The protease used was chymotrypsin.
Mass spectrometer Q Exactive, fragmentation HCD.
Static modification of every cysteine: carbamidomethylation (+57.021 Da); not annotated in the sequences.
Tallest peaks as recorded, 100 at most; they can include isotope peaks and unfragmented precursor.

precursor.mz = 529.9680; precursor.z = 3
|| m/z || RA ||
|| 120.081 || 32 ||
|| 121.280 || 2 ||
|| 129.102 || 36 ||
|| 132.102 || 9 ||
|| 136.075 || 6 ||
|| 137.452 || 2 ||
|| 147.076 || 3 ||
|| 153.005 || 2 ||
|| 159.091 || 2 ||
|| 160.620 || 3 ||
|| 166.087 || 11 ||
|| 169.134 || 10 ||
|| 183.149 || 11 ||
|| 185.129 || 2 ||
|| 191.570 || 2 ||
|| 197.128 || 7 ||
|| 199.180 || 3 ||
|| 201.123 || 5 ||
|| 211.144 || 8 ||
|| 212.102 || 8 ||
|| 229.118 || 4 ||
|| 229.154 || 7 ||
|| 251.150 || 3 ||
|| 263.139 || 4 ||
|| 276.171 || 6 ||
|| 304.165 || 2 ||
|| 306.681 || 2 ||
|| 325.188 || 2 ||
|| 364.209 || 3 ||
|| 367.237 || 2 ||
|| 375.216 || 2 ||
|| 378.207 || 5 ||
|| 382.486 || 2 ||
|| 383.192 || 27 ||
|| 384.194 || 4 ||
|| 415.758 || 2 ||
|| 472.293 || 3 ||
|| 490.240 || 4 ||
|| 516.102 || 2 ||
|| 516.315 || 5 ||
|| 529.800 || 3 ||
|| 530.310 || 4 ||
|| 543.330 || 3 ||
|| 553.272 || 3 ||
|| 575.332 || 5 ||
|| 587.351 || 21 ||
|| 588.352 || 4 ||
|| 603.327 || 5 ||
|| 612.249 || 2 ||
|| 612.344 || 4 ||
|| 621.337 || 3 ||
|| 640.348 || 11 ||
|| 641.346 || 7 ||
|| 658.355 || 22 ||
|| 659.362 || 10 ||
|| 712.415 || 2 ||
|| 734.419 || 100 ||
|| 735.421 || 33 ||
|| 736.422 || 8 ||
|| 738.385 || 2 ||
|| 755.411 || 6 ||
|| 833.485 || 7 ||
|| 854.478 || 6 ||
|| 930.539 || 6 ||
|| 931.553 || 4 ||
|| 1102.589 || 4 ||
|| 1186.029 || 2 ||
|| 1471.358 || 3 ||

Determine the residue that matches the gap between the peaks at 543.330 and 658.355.
Between the peaks lies a gap of 115.025, matching aspartate (D), for which the residue mass is 115.027.

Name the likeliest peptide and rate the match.
- FKPIGDPVFARDLL [98%]

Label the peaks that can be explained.
| m/z | ion |
|---|---|
| 132.102 | y1 |
| 516.315 | y4 |
| 587.351 | y5 |
| 734.419 | y6 |
| 833.485 | y7 |
| 930.539 | y8 |
| 1102.589 | y10 |
| 276.171 | b2 |
| 543.330 | b5 |
| 658.355 | b6 |
| 755.411 | b7 |
| 378.207 | b7^2 |
| 854.478 | b8 |
| 640.348 | b6-H2O |
| 738.385 | b7-NH3 |
| 169.134 | internal PV-CO |
| 183.149 | internal PI-CO |
| 197.128 | internal PV |
| 201.123 | internal DL-CO |
| 211.144 | internal PI |
| 229.118 | internal DL |
| 375.216 | internal FAR |
| 383.192 | internal PIGD |
| 490.240 | internal FARD |
| 120.081 | imm F |
| 384.194 | internal PIGD iso1 |
| 588.352 | y5 iso1 |
| 641.346 | b6-H2O iso1 |
| 659.362 | b6 iso1 |
| 735.421 | y6 iso1 |
| 736.422 | y6 iso2 |

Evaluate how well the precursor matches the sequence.
The error is +0.1 ppm relative to the theoretical m/z of 529.9680.

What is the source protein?
Structural maintenance of chromosomes flexible hinge domain-containing protein 1 (SMCHD1, A6NHR9), residues 1801 to 1814.